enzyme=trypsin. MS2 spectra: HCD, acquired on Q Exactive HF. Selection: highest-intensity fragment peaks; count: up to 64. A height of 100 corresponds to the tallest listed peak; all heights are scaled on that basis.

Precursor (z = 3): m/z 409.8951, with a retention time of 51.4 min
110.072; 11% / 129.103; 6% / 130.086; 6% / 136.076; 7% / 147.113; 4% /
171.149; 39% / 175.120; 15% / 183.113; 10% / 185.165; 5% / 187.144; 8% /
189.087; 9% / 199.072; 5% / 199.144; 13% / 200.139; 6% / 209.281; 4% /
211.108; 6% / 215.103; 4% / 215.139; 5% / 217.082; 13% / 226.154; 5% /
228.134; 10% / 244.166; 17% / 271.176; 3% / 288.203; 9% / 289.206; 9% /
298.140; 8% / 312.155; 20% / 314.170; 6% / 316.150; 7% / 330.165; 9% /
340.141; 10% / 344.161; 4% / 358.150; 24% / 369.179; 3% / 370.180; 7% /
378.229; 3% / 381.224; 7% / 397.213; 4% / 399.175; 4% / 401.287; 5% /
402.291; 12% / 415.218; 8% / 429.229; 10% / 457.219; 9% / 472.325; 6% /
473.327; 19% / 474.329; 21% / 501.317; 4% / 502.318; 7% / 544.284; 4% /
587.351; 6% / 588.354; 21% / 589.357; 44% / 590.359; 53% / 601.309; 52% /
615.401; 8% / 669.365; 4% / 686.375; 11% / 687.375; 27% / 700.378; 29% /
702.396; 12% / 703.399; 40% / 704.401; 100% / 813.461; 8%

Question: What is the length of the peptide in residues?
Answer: Residue count: 11.

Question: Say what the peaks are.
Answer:
147.113  y1 +K
244.166  y2 +P
381.224  y3 +H
544.284  y4 +Y
601.309  y5 +G
700.378  y6 +V
813.461  y7 +L
199.144  b2 +VV
314.170  b3 +D
415.218  b4 +T
129.103  y1-18
130.086  y1-17
226.154  y2-18
171.149  a2
298.140  int VDT-18
312.155  int DTL-18
316.150  int VDT
330.165  int DTL
358.150  int GYH
457.219  int VGYH
110.072  imm(H)
136.076  imm(Y)

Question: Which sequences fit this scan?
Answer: VVDTLVGYHPK
Confidence: 99%
Alternative assignments: -